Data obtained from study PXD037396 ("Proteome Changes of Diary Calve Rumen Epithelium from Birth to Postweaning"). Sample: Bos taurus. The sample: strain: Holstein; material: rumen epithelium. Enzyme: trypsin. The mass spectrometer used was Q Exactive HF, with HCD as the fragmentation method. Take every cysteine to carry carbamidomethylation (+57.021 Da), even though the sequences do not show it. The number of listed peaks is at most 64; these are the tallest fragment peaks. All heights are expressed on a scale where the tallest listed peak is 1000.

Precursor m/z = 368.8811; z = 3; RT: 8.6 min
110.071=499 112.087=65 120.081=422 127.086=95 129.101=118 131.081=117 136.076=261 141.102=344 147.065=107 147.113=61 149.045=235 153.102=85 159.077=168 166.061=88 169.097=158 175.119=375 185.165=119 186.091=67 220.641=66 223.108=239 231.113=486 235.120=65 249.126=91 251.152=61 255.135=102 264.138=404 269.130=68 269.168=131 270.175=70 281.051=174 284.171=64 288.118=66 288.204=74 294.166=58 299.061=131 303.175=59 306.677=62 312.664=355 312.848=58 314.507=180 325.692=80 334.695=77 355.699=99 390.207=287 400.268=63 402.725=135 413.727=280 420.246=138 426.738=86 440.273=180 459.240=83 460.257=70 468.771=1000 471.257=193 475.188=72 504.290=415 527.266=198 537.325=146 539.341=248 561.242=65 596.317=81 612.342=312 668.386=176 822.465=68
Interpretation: PAPARPPTAAR (moderate)
Neutral mass: 1103.621 Da
Explained peaks:
468.771: y9++
504.290: y10++
175.119: y1
141.102: a2
612.342: y6
169.097: b2
420.246: y8++
460.257: y9-NH3++
112.087: immonium R-NH3
306.677: y6++
312.848: y9+++